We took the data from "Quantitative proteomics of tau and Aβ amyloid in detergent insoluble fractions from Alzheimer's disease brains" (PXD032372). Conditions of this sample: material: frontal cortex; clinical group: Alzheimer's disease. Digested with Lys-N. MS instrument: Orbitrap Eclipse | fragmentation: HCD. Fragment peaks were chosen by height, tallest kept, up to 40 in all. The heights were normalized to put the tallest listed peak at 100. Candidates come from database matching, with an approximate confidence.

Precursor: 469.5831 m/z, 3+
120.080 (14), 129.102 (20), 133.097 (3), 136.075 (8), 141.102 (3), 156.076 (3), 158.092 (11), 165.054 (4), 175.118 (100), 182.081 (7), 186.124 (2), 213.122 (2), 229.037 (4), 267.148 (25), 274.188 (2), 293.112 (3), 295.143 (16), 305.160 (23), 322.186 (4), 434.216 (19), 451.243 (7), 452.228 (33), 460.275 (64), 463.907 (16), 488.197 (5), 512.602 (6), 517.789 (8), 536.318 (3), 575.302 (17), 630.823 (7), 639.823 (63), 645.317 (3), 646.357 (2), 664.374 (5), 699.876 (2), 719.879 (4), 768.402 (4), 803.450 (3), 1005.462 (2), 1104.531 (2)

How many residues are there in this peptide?
Residue count: 11.

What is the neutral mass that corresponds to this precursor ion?
1405.727 Da, where the mass equals 3 times (m/z − 1.00728).

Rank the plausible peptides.
KEDDVRQYVVR, probability 99%

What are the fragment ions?
y1+	175.118
y2+	274.188
y4+	536.318
y5+	664.374
y7++	460.275
y8++	517.789
y9++	575.302
y10++	639.823
b4+	488.197
y1-NH3+	158.092
y6-NH3+	803.450
y10-H2O++	630.823
prec-NH3+++	463.907
imm. Y	136.075

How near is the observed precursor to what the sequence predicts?
The theoretical value, m/z 469.5844, yields a relative error of -2.8 ppm.